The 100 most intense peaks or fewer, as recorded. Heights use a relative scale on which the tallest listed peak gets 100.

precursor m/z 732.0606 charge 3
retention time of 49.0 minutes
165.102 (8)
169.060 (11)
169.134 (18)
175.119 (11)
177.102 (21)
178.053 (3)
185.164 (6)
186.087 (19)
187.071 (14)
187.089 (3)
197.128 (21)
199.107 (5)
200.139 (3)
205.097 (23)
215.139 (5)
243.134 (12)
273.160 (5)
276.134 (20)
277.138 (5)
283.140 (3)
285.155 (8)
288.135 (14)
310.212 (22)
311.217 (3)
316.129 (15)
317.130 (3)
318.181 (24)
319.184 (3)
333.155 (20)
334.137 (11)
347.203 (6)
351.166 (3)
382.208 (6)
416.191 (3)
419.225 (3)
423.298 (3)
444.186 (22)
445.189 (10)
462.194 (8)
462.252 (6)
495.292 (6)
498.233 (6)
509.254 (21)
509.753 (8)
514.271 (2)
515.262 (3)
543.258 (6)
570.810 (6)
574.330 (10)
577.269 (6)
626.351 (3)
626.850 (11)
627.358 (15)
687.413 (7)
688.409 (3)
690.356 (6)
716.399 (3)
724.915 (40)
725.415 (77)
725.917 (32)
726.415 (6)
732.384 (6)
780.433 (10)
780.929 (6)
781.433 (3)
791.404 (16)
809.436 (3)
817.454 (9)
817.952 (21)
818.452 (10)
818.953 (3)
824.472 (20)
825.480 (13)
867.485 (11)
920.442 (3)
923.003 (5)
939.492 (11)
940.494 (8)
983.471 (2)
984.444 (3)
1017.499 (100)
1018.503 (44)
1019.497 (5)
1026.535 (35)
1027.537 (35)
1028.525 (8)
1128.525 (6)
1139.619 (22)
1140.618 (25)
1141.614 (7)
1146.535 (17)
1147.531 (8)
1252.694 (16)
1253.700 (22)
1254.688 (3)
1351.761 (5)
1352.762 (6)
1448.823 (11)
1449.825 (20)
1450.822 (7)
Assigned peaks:
175.119,y1 +R
347.203,y3 +TA
574.330,y5 +NL
687.413,y6 +L
824.472,y7 +H
939.492,y8 +D
1026.535,y9 +S
1139.619,y10 +I
1252.694,y11 +L
626.850,y11++
1351.761,y12 +V
1448.823,y13 +P
724.915,y13++
817.454,y15++ +GQ
187.071,b2 +EG
334.137,b3 +F
462.194,b4 +Q
165.102,y3-H2O++
716.399,y13-NH3++
780.433,y14-NH3++
169.060,b2-H2O
316.129,b3-H2O
444.186,b4-H2O
543.258,b5-H2O
283.140,internal GQP
285.155,internal QVG
310.212,internal PVL
333.155,internal GFQ
382.208,internal VGQP
423.298,internal PVLI
311.217,internal PVL isotope
317.130,b3-H2O isotope
445.189,b4-H2O isotope
627.358,y11++ isotope
780.929,y14-NH3++ isotope
781.433,y14-NH3++ 2nd isotope
825.480,y7 isotope
940.494,y8 isotope
1027.537,y9 isotope
1140.618,y10 isotope
1141.614,y10 2nd isotope
1253.700,y11 isotope
1352.762,y12 isotope
Top candidate: EGFQVGQPVLISDHLNLTAR
Conf.: 99%
PTMs: none | Calculated monoisotopic mass: 2193.1542 Da | Error: +2.6 ppm | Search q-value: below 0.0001 | Source protein: Purine-nucleoside phosphorylase (RAM_04630, A0A9R0U6C5) | Residues: 117-136 | Organism: Amycolatopsis mediterranei | Observed mass: 2193.160 Da | Residues the ladder does not order: E1-G2, G6-Q7, N16-L17, T18-A19
Probable co-eluting peptide: GFIEPETLDTWR, charge 2, m/z 732.36; its peaks: b2 205.097, b3 318.181, y4 577.269, y5 690.356, y6 791.404, y7 920.442, y8 1017.499, y9 1146.535

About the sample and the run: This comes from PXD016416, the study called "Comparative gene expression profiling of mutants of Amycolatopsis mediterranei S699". Sample from Amycolatopsis mediterranei S699. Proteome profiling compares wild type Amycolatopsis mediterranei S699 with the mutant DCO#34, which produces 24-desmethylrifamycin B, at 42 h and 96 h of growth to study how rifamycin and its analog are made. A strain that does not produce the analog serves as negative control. Recorded for this sample: material: cells. For digestion, trypsin was used. Acquired on Q Exactive.